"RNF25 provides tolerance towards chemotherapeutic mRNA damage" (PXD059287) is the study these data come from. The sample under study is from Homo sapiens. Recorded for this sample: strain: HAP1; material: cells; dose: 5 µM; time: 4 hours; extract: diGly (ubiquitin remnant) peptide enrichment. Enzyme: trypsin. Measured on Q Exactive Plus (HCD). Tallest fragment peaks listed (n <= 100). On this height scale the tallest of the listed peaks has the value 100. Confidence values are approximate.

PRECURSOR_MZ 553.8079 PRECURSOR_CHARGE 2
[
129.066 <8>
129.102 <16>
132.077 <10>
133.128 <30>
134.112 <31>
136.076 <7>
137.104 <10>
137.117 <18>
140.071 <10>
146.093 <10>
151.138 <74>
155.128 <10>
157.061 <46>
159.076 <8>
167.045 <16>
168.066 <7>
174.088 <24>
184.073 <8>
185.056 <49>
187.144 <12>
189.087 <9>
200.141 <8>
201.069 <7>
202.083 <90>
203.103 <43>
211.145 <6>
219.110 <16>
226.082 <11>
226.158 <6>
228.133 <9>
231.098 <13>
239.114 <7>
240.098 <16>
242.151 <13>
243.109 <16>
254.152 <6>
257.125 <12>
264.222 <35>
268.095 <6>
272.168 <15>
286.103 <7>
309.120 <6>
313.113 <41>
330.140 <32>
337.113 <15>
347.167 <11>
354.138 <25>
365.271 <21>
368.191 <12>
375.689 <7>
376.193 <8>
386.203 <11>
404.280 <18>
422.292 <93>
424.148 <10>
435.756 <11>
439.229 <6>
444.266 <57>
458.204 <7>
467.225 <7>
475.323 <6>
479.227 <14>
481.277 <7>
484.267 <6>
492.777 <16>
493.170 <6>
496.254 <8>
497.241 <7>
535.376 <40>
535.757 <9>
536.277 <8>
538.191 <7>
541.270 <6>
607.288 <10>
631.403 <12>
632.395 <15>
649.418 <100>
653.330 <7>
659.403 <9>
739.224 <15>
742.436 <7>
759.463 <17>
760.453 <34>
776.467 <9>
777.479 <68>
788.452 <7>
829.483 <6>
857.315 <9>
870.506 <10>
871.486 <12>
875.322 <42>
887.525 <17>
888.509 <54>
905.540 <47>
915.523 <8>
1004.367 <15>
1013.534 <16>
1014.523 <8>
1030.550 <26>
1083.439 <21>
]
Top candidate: SNQQNLGTIK(+4) (99%)
Elemental formula: C45H75[2H]4N15O17; Share of listed intensity explained: 57%; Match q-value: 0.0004; Protein match: Ribonucleoside-diphosphate reductase large subunit (RRM1, P23921); Species: Homo sapiens; Measured neutral mass: 1105.601 Da; Residues the ladder does not order: S1-N2
Identified fragments: [(151.138, "y1"), (264.222, "y2"), (365.271, "y3"), (422.292, "y4"), (535.376, "y5"), (649.418, "y6"), (777.479, "y7"), (905.540, "y8"), (202.083, "b2"), (330.140, "b3"), (458.204, "b4"), (133.128, "y1-H2O"), (134.112, "y1-NH3"), (404.280, "y4-H2O"), (631.403, "y6-H2O"), (632.395, "y6-NH3"), (759.463, "y7-H2O"), (760.453, "y7-NH3"), (887.525, "y8-H2O"), (888.509, "y8-NH3"), (444.266, "y8-H2O(2+)"), (184.073, "b2-H2O"), (185.056, "b2-NH3"), (313.113, "b3-NH3"), (174.088, "a2"), (159.076, "internal GT"), (200.141, "internal NL-CO"), (228.133, "internal NL"), (243.109, "internal NQ"), (257.125, "internal QQ"), (386.203, "internal NLGT")]